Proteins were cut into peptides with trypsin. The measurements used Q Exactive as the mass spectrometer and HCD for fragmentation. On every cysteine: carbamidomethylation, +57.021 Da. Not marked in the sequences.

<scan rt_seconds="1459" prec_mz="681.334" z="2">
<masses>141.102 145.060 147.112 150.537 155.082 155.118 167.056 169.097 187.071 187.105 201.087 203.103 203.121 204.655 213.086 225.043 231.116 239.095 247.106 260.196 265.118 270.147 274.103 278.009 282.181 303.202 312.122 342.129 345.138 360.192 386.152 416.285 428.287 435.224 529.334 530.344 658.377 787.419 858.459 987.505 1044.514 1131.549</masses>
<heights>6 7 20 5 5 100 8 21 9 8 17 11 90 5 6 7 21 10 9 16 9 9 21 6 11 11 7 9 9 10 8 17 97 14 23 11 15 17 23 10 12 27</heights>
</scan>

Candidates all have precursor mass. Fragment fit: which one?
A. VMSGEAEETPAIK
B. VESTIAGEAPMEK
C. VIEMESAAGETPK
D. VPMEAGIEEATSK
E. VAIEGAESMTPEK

Result: A, VMSGEAEETPAIK. How many b and y ions does each candidate match? 11 for A, 1 for B, 1 for C, 1 for D and 1 for E.

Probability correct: 0.99
Matched peaks:
internal-PA-CO: 141.102
internal-SG: 145.060
y1: 147.112
internal-PA: 169.097
internal-GE: 187.071
internal-EA: 201.087
a2: 203.121
b2: 231.116
y2: 260.196
internal-TPA: 270.147
internal-SGE: 274.103
internal-PAI: 282.181
internal-SGEA: 345.138
y4: 428.287
y5: 529.334
y6: 658.377
y7: 787.419
y8: 858.459
y9: 987.505
y10: 1044.514
y11: 1131.549